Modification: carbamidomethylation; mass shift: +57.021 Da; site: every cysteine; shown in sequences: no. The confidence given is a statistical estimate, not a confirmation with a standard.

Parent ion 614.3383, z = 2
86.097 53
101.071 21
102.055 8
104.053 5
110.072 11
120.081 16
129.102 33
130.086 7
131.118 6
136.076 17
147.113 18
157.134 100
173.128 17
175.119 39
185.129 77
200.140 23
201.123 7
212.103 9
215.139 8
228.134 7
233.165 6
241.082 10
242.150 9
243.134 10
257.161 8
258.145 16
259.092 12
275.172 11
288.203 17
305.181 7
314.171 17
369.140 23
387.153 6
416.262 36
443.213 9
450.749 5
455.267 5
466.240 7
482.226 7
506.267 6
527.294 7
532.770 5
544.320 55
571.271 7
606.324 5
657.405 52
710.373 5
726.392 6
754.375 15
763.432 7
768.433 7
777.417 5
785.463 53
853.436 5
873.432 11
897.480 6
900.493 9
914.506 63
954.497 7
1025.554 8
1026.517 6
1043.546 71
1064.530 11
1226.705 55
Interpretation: VDLDQLQQIR
Confidence: 99%
Mods: none; Intensity explained: 31%
Fragment ions: 86.097 L/I immonium | 101.071 Q immonium | 175.119 y1 | 288.203 y2 | 416.262 y3 | 443.213 b4 | 450.749 y7++ | 527.294 y4-NH3 | 544.320 y4 | 571.271 b5 | 657.405 y5 | 768.433 y6-NH3 | 785.463 y6 | 900.493 y7

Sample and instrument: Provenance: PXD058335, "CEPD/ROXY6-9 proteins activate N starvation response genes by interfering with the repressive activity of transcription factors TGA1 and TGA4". Source species: Arabidopsis thaliana. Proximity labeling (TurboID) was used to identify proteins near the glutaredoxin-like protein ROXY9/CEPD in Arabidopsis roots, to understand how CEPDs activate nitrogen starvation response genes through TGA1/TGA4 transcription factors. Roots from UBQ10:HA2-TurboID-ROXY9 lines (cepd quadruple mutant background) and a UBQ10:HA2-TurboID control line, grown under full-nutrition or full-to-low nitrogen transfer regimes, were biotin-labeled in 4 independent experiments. Sample details: strain: Col-0; material: root; treatment: biotin 150 µM, 1 h; extract: streptavidin pull-down of biotinylated proteins. Cleaved with trypsin. Data were collected on Q Exactive HF. Fragment m/z values are singly charged equivalents where a charge could be assigned, and as recorded otherwise.